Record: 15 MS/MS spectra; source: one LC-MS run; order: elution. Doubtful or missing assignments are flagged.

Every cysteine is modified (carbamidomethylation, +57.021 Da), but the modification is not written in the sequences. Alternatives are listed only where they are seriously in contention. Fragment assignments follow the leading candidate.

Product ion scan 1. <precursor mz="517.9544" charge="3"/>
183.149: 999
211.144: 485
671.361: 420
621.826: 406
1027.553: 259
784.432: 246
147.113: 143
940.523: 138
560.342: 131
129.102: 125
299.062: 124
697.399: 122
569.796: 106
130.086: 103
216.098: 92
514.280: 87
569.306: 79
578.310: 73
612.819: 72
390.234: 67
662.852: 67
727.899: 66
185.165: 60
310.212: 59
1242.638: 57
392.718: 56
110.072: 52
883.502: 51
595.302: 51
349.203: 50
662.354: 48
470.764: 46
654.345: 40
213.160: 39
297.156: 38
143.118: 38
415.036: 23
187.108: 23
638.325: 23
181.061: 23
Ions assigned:
imm H: 110.072
y1-H2O: 129.102
y1-NH3: 130.086
y1: 147.113
a2: 183.149
int(IV-CO): 185.165
y4-NH3^2+: 187.108
b2: 211.144
int(IV): 213.160
int(SQ): 216.098
b3: 310.212
y7^2+: 349.203
y4: 390.234
y8^2+: 392.718
y10^2+: 470.764
y11^2+: 514.280
y6: 560.342
y12-H2O^2+: 569.306
y12-NH3^2+: 569.796
y12^2+: 578.310
y13-H2O^2+: 612.819
y13^2+: 621.826
y14-H2O^2+: 662.354
y14-NH3^2+: 662.852
y14^2+: 671.361
y7: 697.399
y15^2+: 727.899
y8: 784.432
y9: 883.502
y10: 940.523
y11: 1027.553
y13: 1242.638
Top candidate: PIVSQSGVSHGLSGVK
Match probability: 0.99
Competing matches: n/a
Formula: C67H114N20O22; Neutral mass: 1550.841 Da

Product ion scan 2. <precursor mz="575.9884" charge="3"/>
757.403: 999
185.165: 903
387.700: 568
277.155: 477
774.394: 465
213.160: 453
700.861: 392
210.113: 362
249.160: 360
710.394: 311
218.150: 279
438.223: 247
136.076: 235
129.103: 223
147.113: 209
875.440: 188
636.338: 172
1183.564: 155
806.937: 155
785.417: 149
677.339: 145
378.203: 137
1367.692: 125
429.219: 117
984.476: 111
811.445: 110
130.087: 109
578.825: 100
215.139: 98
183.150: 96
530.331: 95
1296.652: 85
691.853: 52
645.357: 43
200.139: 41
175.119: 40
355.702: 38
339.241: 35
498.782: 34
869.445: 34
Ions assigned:
y1-H2O: 129.103
y1-NH3: 130.087
y1: 147.113
a2: 185.165
y2-H2O: 200.139
b2: 213.160
y2: 218.150
y6: 530.331
y11^2+: 578.825
y12^2+: 636.338
y7: 645.357
y13-H2O^2+: 691.853
y13^2+: 700.861
y14^2+: 757.403
y15^2+: 806.937
Top candidate: IVIEN(deam)QQVRN(deam)GAAIAK
Match probability: 0.95
Competing matches: n/a
Formula: C74H128N22O25; Neutral mass: 1724.943 Da

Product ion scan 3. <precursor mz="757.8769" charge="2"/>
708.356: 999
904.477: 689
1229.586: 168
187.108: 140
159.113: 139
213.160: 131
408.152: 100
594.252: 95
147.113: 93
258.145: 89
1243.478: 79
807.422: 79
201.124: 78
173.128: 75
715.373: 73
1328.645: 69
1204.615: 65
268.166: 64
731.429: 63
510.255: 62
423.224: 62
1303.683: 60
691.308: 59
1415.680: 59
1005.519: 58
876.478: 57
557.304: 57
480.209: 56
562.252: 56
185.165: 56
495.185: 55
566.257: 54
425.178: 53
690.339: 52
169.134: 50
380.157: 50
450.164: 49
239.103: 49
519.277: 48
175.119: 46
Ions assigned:
y1: 147.113
a2: 159.113
b2: 187.108
y2-H2O: 258.145
b3-H2O: 268.166
y3: 423.224
int(VD(-h2o)NN): 425.178
b5-NH3: 480.209
y4: 510.255
int(PTSFE): 562.252
b6-NH3: 594.252
y6-H2O: 690.339
b7-NH3: 691.308
y6: 708.356
y7: 807.422
y8: 904.477
y11: 1229.586
y12: 1328.645
y13: 1415.680
Top candidate: VSVD(-h2o)NNPVPTSFEK
Match probability: 0.85
Competing matches: n/a
Formula: C67H103N17O23; Neutral mass: 1513.739 Da

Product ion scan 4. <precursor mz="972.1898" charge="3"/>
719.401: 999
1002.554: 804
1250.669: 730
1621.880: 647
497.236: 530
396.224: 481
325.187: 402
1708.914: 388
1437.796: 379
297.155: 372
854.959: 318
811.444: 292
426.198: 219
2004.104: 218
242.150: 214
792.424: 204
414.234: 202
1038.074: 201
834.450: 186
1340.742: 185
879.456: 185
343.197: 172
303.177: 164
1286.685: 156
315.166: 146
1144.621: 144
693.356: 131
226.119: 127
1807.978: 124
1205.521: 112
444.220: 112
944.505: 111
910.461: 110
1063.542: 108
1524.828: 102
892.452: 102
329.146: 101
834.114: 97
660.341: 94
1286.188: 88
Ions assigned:
b3: 242.150
int(PAQ): 297.155
b4-H2O: 325.187
int(AQE): 329.146
b4: 343.197
b5-H2O: 396.224
b5: 414.234
int(PAQE): 426.198
int(PAQEA): 497.236
b8-NH3: 693.356
y13^2+: 719.401
y15^2+: 811.444
y16^2+: 854.959
b10-H2O: 892.452
b10: 910.461
y8: 944.505
y19^2+: 1002.554
y20^2+: 1038.074
y10: 1144.621
y24^2+: 1250.669
y25^2+: 1286.188
y25^2+ iso1: 1286.685
y12: 1340.742
y13: 1437.796
y14: 1524.828
y15: 1621.880
y16: 1708.914
y17: 1807.978
y19: 2004.104
Top candidate: AVATAPAQEAPVVSPSPPVTVEVKQESPK as its M+1 isotope
Match probability: 0.90
Competing matches: n/a
Formula: C129H213N33O43; Neutral mass: 2913.548 Da (M+1 peak)

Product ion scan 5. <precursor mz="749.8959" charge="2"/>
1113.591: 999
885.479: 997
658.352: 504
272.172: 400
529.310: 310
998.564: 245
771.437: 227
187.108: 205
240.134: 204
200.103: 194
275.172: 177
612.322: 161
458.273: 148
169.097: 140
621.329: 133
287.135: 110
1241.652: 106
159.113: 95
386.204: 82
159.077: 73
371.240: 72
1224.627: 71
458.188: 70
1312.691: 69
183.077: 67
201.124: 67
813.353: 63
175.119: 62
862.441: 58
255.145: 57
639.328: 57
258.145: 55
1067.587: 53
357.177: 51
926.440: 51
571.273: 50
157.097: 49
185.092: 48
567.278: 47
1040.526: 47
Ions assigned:
int(SA): 159.077
a2: 159.113
b2-H2O: 169.097
y1: 175.119
b2: 187.108
int(AQ): 200.103
b3-H2O: 240.134
y2-NH3: 255.145
b3: 258.145
y2: 272.172
int(SAQ): 287.135
int(QN(deam)I): 357.177
y3: 371.240
b4: 386.204
y4: 458.273
y5: 529.310
y11-H2O^2+: 612.322
y11^2+: 621.329
y6: 658.352
y7: 771.437
y8: 885.479
y9: 998.564
y10: 1113.591
y11-NH3: 1224.627
y11: 1241.652
y12: 1312.691
Top candidate: VSAQN(deam)INIEASVPR
Match probability: 0.99
Competing matches: n/a
Formula: C63H107N19O23; Neutral mass: 1497.777 Da

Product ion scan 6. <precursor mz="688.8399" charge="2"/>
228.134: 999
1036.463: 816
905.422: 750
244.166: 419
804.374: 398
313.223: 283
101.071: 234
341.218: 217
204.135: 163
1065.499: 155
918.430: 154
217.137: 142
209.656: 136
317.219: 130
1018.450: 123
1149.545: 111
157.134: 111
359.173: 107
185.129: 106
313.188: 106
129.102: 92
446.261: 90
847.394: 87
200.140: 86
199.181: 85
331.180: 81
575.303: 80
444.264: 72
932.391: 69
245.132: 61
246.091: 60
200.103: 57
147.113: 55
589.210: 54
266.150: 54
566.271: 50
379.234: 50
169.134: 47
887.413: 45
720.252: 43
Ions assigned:
y1-H2O: 129.102
y1: 147.113
a3: 200.140
y2: 204.135
int(IM-CO): 217.137
b3: 228.134
int(IM): 245.132
a4: 313.223
y3: 317.219
b4: 341.218
y4: 446.261
y10-H2O^2+: 566.271
y5: 575.303
y7: 804.374
y8-H2O: 887.413
y8: 905.422
y9-H2O: 1018.450
y9: 1036.463
y10: 1149.545
Top candidate: GGLIMTNN(deam)EELGK
Match probability: 0.50
Competing matches: GGLIMTN(deam)NEELGK (0.45)
Neutral mass: 1375.665 Da

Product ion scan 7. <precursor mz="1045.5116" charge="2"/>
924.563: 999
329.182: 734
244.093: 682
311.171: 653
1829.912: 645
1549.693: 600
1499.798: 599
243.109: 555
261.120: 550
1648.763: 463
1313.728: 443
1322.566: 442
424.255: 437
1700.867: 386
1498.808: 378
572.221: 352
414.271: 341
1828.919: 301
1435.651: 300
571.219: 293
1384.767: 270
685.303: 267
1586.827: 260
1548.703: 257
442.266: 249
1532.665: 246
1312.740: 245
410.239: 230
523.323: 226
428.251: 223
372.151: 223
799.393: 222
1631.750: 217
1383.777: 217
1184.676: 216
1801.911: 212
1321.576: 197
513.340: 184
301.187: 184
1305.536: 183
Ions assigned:
y2-H2O: 243.109
y2-NH3: 244.093
y2: 261.120
a4: 301.187
b4-H2O: 311.171
b4: 329.182
y3-H2O: 372.151
a5: 414.271
b5-H2O: 424.255
int(TIVN): 428.251
b5: 442.266
b6-H2O: 523.323
b9: 924.563
b11: 1184.676
y11-NH3: 1305.536
b12: 1313.728
y11: 1322.566
b13: 1384.767
y12: 1435.651
b14: 1499.798
y13-NH3: 1532.665
y13: 1549.693
b15: 1586.827
y14-NH3: 1631.750
y14: 1648.763
b16: 1700.867
a17: 1801.911
b17: 1829.912
Top candidate: LGGTIVNIRPYQ(deam)ADSNEQN
Match probability: 0.50
Competing matches: LGGTIVNIRPYQADSN(deam)EQN (0.45)
Neutral mass: 2089.009 Da

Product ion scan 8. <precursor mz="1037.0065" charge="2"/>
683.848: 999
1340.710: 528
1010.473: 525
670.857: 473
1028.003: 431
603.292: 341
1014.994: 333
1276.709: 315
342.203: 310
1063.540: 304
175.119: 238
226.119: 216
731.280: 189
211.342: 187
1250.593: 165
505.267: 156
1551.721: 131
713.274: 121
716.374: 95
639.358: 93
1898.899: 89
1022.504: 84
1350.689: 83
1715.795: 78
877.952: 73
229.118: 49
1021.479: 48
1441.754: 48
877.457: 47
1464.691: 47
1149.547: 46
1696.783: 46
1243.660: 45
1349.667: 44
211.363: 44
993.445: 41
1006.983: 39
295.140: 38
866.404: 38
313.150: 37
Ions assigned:
y1: 175.119
int(PQS-H2O): 295.140
int(PQS): 313.150
y5: 603.292
y12^2+: 670.857
b7-H2O: 713.274
y6: 716.374
b7: 731.280
y16^2+: 877.457
y16^2+ iso1: 877.952
y11: 1243.660
y12-CH4SO: 1276.709
y12: 1340.710
y13: 1441.754
Top candidate: SDDPQSTPPAM(ox)VLLPEAMR as its M+2 isotope
Match probability: 0.90
Competing matches: n/a
Formula: C87H143N23O31S2; Neutral mass: 2071.998 Da (M+2 peak)

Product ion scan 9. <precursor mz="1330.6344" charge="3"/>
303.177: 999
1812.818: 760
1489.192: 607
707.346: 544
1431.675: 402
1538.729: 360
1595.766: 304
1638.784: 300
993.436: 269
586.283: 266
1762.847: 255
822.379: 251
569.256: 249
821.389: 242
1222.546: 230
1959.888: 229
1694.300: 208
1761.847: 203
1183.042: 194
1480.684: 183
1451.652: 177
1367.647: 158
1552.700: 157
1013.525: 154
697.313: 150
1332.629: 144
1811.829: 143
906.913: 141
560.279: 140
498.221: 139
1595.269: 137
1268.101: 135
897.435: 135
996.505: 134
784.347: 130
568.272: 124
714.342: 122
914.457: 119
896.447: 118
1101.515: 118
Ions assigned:
y2: 303.177
b5-NH3: 498.221
y5: 560.279
b6-H2O: 568.272
b6-NH3: 569.256
b6: 586.283
b7-NH3: 697.313
y6: 707.346
b7: 714.342
b8-NH3: 784.347
y7: 822.379
b9-H2O: 896.447
b9-NH3: 897.435
y16^2+: 906.913
b9: 914.457
y9: 993.436
b10-NH3: 996.505
b10: 1013.525
y19^2+: 1101.515
y20^2+: 1183.042
y11: 1222.546
y22^2+: 1268.101
y24^2+: 1367.647
y26^2+: 1431.675
y13: 1451.652
y27-NH3^2+: 1480.684
y27^2+: 1489.192
y28^2+: 1538.729
y14: 1552.700
y29^2+: 1595.269
y29^2+ iso1: 1595.766
y30^2+: 1638.784
y31-NH3^2+: 1694.300
y16: 1812.818
y17: 1959.888
Top candidate: ALTDNAQSLVN(deam)GAAQAVYNKFPYTTQTQGNN(deam)FAADQR
Match probability: 0.60
Competing matches: ALTDNAQSLVN(deam)GAAQAVYNKFPYTTQTQGN(deam)NFAADQR (0.40)
Neutral mass: 3988.881 Da

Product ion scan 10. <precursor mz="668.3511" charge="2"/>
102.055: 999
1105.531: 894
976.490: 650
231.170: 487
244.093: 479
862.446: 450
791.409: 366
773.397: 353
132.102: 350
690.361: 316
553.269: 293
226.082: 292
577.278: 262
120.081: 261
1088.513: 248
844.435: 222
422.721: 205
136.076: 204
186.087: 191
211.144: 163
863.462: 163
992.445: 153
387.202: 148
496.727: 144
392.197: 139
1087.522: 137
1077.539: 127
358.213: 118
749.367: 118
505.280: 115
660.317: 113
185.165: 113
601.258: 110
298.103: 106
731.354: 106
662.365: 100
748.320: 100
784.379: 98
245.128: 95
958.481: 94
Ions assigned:
imm E: 102.055
imm F: 120.081
y1: 132.102
int(AN): 186.087
b2: 211.144
int(NE-H2O): 226.082
y2: 231.170
int(NE): 244.093
int(PF): 245.128
b3: 358.213
int(PFF): 392.197
b4: 505.280
int(PFFGGA): 577.278
a7: 662.365
b7: 690.361
b8-H2O: 773.397
b8: 791.409
b9-H2O: 844.435
b9: 862.446
b10-H2O: 958.481
b10: 976.490
a11: 1077.539
b11-H2O: 1087.522
b11-NH3: 1088.513
b11: 1105.531
Top candidate: LPFFGGATANEVL
Match probability: 0.95
Competing matches: n/a
Formula: C63H94N14O18; Neutral mass: 1334.688 Da

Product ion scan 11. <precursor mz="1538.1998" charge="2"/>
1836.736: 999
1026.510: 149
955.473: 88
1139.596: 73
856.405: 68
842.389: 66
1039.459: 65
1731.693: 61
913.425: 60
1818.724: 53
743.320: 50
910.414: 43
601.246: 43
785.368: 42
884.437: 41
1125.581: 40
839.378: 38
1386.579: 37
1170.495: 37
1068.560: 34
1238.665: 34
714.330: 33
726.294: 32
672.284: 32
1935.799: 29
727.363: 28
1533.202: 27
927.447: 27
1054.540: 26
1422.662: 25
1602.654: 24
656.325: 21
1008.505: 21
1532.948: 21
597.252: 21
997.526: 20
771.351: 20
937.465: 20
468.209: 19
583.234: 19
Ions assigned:
int(PPSGE): 468.209
b6-H2O: 583.234
int(PPSGEE): 597.252
b6: 601.246
b7: 714.330
b8: 785.368
b9: 856.405
b10-H2O: 937.465
b10: 955.473
b11-H2O: 1008.505
b11: 1026.510
b12: 1139.596
b13: 1238.665
y17-H2O: 1818.724
y17: 1836.736
y18: 1935.799
Top candidate: LDADDAIAAVALVPPSGEEELAEMSESEES as its M+1 isotope
Match probability: 0.90
Competing matches: n/a
Formula: C128H204N30O55S; Neutral mass: 3074.385 Da (M+1 peak)

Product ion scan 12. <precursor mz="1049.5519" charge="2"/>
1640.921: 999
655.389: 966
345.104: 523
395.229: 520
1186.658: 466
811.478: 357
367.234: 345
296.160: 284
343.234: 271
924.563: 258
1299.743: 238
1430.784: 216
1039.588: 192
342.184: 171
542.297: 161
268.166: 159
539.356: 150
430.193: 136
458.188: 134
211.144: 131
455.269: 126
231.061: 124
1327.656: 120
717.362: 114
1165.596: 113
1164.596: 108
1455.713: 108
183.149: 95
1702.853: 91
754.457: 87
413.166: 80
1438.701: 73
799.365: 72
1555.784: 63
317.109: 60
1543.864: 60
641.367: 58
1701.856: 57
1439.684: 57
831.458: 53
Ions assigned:
int(IP-CO): 183.149
int(IP): 211.144
b2: 231.061
a3: 317.109
int(PIM): 342.184
b3: 345.104
int(LGVP): 367.234
a4: 430.193
int(IPIM): 455.269
b4: 458.188
y12-H2O^2+: 641.367
y6: 655.389
int(PIMIFD): 717.362
y7: 754.457
b7: 799.365
y8: 811.478
y9: 924.563
y10: 1039.588
y11: 1186.658
y12: 1299.743
y13: 1430.784
y14: 1543.864
y15: 1640.921
Top candidate: DN(deam)NIPIMIFDLGVPGNIVR
Match probability: 0.90
Competing matches: n/a
Formula: C94H152N24O28S; Neutral mass: 2097.089 Da

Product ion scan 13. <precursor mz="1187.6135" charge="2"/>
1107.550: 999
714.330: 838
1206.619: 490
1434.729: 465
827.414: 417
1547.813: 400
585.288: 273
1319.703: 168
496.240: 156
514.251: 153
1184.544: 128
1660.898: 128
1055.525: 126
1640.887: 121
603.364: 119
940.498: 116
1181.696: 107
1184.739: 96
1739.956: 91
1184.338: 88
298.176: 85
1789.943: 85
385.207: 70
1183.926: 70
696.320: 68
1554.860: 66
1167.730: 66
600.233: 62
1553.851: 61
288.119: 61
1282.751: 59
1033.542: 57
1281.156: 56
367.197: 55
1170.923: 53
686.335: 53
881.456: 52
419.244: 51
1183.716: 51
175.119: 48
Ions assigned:
y1: 175.119
int(SEA): 288.119
b3: 298.176
b4-H2O: 367.197
b4: 385.207
y3: 419.244
b5-H2O: 496.240
b5: 514.251
b6: 585.288
y5: 603.364
a7: 686.335
b7-H2O: 696.320
b7: 714.330
b8: 827.414
y7: 881.456
b9: 940.498
b10: 1055.525
y9: 1107.550
y10: 1206.619
y11: 1319.703
y12: 1434.729
y13: 1547.813
y14: 1660.898
y15: 1789.943
Top candidate: (+26)-TGLSEAEIIDIVPEYDAIMLR
Match probability: 0.85
Competing matches: n/a
Neutral mass: 2373.212 Da

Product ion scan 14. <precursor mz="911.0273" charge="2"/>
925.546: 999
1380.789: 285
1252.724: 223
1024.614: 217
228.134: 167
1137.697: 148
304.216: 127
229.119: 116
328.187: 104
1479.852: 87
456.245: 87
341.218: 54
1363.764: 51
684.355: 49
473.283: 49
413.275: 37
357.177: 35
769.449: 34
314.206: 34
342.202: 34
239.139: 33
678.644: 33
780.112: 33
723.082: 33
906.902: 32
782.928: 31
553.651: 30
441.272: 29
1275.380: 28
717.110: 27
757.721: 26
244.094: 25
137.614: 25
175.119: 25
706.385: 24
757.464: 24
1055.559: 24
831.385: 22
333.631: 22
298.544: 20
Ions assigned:
y1: 175.119
int(VQ): 228.134
b2: 229.119
int(QD): 244.094
a3: 314.206
int(N(deam)LV): 328.187
int(LVQ): 341.218
b3: 342.202
int(QDL): 357.177
a4: 413.275
b4: 441.272
int(N(deam)LVQ): 456.245
y4: 473.283
b6: 684.355
y8: 925.546
y9: 1024.614
y10: 1137.697
y11: 1252.724
y12-NH3: 1363.764
y12: 1380.789
y13: 1479.852
Top candidate: IN(deam)LVQDLVPILEQVAR
Match probability: 0.95
Competing matches: n/a
Formula: C82H141N21O25; Neutral mass: 1820.040 Da

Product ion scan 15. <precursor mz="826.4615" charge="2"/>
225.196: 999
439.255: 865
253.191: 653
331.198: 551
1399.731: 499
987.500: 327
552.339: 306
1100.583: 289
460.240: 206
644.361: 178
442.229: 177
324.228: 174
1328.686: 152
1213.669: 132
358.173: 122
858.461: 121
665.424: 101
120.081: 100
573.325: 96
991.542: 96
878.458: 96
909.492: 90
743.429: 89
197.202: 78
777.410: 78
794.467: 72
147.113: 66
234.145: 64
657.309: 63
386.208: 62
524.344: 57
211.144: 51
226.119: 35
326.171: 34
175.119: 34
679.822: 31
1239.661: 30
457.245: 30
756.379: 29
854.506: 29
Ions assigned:
y1: 147.113
a2: 225.196
y2: 234.145
b2: 253.191
b3: 324.228
y3: 331.198
b4: 439.255
y4-H2O: 442.229
y4: 460.240
a5: 524.344
b5: 552.339
y5: 573.325
y6: 644.361
b6: 665.424
y7: 743.429
b7: 794.467
y8: 858.461
b8: 909.492
y9: 987.500
y10: 1100.583
y11: 1213.669
y12: 1328.686
y13: 1399.731
Top candidate: (+26)-ILADLLEDVAIEPSK
Match probability: 0.80
Competing matches: n/a
Neutral mass: 1650.908 Da

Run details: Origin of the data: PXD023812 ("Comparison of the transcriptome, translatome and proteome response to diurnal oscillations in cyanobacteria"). The biological material was derived from Synechocystis sp. PCC 6803 substr. GT-I. Sample conditions: strain: PCC 6803 substrain GT-I; material: cells; medium: BG-11; setting: turbidostat photobioreactor, artificial day-night light regime, 7% CO2. Digestion of the proteins employed trypsin. Recorded with HCD fragmentation (instrument: Q Exactive HF).